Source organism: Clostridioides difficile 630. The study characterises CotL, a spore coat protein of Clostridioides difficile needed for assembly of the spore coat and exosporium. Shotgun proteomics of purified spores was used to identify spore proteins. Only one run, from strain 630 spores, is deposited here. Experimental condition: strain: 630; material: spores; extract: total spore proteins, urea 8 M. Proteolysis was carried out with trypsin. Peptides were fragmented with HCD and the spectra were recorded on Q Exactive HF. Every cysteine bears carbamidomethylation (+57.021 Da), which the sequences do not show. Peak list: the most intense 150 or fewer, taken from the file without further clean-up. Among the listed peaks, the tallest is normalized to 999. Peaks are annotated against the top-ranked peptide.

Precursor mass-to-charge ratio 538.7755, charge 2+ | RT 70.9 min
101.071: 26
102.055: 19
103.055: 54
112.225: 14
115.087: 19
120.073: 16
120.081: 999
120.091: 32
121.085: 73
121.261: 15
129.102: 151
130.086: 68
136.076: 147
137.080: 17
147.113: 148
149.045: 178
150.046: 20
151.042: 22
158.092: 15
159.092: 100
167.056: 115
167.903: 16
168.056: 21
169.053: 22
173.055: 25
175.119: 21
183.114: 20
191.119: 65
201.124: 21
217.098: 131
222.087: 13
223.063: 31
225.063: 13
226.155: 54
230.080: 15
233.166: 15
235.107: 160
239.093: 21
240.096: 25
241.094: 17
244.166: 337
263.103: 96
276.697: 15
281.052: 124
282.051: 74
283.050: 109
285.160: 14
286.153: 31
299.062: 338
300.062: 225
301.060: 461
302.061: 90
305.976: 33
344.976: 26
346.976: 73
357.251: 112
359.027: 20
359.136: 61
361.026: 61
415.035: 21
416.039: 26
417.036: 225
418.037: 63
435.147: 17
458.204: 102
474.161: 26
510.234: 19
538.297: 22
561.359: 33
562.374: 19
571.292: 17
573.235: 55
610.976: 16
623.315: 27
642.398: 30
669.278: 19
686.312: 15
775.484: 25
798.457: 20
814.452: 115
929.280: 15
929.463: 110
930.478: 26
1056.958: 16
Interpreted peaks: 147.113 -> y1+ | 244.166 -> y2+ | 357.251 -> y3+ | 642.398 -> y5+ | 814.452 -> y7+ | 263.103 -> b2+ | 435.147 -> b4+ | 129.102 -> y1-H2O+ | 130.086 -> y1-NH3+ | 226.155 -> y2-H2O+ | 235.107 -> a2+ | 359.136 -> int GDW | 458.204 -> int GDWV | 474.161 -> int N[+0.9840]GDW | 120.081 -> Imm-F | 159.092 -> Imm-W | 121.085 -> Imm-F isotope
Top candidate: FN[+0.9840]GDWVLPK
Chance of being right: 0.99
Modified residues: deamidation on N2
Precursor mass error: +2.4 ppm
Intensity explained: 42%
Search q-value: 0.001
From protein: Hydrolase, NUDIX family (CD630_33980, Q180P7)
Location: 23-31
Species: Clostridioides difficile
Order taken from the database: F1-N2, G3-D4, W5-V6